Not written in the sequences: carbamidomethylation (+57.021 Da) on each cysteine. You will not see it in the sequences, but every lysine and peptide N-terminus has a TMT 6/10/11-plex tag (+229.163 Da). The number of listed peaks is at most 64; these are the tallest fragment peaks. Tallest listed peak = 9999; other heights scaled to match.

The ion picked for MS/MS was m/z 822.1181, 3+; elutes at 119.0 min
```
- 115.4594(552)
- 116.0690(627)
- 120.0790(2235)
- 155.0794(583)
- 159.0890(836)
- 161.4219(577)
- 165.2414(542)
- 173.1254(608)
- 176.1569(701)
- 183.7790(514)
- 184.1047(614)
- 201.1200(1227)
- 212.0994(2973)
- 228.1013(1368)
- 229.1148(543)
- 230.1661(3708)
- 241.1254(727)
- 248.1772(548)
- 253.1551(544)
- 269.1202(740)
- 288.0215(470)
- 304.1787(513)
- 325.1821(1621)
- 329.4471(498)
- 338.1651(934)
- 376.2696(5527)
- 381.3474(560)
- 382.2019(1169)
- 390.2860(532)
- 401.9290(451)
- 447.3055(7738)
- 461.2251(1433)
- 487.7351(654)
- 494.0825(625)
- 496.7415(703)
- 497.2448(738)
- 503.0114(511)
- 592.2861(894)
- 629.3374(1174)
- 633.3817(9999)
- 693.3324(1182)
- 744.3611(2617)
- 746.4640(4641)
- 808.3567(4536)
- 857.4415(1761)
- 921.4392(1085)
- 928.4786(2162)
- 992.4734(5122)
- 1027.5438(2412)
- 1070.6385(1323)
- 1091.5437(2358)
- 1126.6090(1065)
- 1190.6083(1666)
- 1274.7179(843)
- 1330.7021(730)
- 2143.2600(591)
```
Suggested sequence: M[Oxidation]TNTN[Deamidated]LAVVFGPNLLWAK
Certainty: firm, 99%
Close rivals: none
Calculated mass: 2463.3601 Da
Precursor mass error: -11.2 ppm
Matched intensity: 82%
Bonds covered: 12 of 17
Source protein: Rho GTPase-activating protein 1 (Arhgap1, Q5FWK3)
Order taken from the database: M1-N3, F10-G11, P12-L14
Explained peaks:
376.27: y1
447.31: y2
633.38: y3
746.46: y4
1070.64: y7
1274.72: y9
592.29: b3
693.33: b4
808.36: b5
921.44: b6
992.47: b7
1091.54: b8
1190.61: b9
629.34: b4-CH4SO
744.36: b5-CH4SO
857.44: b6-CH4SO
928.48: b7-CH4SO
1027.54: b8-CH4SO
1126.61: b9-CH4SO
1330.70: b11-CH4SO
155.08: int. GP
184.10: int. PN-CO
201.12: int. N[Deamidated]L-CO
212.10: int. PN
229.11: int. N[Deamidated]L
269.12: int. GPN
325.18: int. PNL
382.20: int. GPNL
120.08: immonium F
159.09: immonium W
230.17: intact tag

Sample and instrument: The sample analysed here came from Mus musculus. Sample details: run type: fraction series; material: striatum; mixed conditions: vehicle + L-dopa and sitagliptin + L-dopa; fraction: fraction 03. Digested with trypsin. The peptide ions were fragmented by HCD; the mass spectrometer was Orbitrap Exploris 240.